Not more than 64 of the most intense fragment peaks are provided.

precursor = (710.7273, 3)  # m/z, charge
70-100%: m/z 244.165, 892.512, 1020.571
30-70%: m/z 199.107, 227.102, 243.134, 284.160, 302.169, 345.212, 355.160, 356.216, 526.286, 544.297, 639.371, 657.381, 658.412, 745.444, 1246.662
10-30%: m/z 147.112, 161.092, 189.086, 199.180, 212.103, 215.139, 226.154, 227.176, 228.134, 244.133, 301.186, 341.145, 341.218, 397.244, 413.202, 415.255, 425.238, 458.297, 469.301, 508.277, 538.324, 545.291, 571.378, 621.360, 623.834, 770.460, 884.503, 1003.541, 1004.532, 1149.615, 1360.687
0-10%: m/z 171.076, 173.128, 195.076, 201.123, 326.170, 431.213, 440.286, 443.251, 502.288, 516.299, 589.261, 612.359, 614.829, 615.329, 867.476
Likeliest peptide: TSILEIINPEQFSSIITPK, confident
Modifications: none | Chemical formula: C97H160N22O31 | Calculated mass: 2129.1620 Da | Precursor error: -0.9 ppm | Explained intensity: 89% | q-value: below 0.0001 | Source protein: Trk system potassium uptake protein TrkA (trkA, A0AAX1K2F9) | Protein positions: 329-347 | Neutral mass: 2129.160 Da
Ions assigned: 147.112 is y_1; 244.165 is y_2; 345.212 is y_3; 458.297 is y_4; 571.378 is y_5; 658.412 is y_6; 745.444 is y_7; 892.512 is y_8; 1020.571 is y_9; 1149.615 is y_10; 1246.662 is y_11; 623.834 is y_11²⁺; 189.086 is b_2; 302.169 is b_3; 415.255 is b_4; 544.297 is b_5; 657.381 is b_6; 770.460 is b_7; 884.503 is b_8; 226.154 is y_2-H2O; 440.286 is y_4-H2O; 1003.541 is y_9-NH3; 614.829 is y_11-H2O²⁺; 615.329 is y_11-NH3²⁺; 171.076 is b_2-H2O; 284.160 is b_3-H2O; 397.244 is b_4-H2O; 526.286 is b_5-H2O; 639.371 is b_6-H2O; 867.476 is b_8-NH3; 161.092 is a_2; 516.299 is a_5; 173.128 is internal-SI-CO; 199.107 is internal-TP; 199.180 is internal-IL-CO; 201.123 is internal-SI; 212.103 is internal-NP; 215.139 is internal-IT; 227.102 is internal-PE; 227.176 is internal-IL; 228.134 is internal-IN; 243.134 is internal-LE; 341.145 is internal-NPE; 341.218 is internal-IIN; 355.160 is internal-PEQ; 356.216 is internal-ILE; 443.251 is internal-SILE; 469.301 is internal-ILEI; 589.261 is internal-PEQFS

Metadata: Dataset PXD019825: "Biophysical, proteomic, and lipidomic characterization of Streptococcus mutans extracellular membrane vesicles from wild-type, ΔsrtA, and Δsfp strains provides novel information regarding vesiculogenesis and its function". This one is from Streptococcus mutans serotype C. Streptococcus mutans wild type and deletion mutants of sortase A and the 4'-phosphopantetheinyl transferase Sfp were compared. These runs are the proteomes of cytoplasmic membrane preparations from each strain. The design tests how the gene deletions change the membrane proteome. Experimental condition: material: cytoplasmic membrane; medium: Terleckyj defined medium; genotype: srtA deletion. Proteins were cut into peptides with trypsin. Instrument: Q Exactive HF.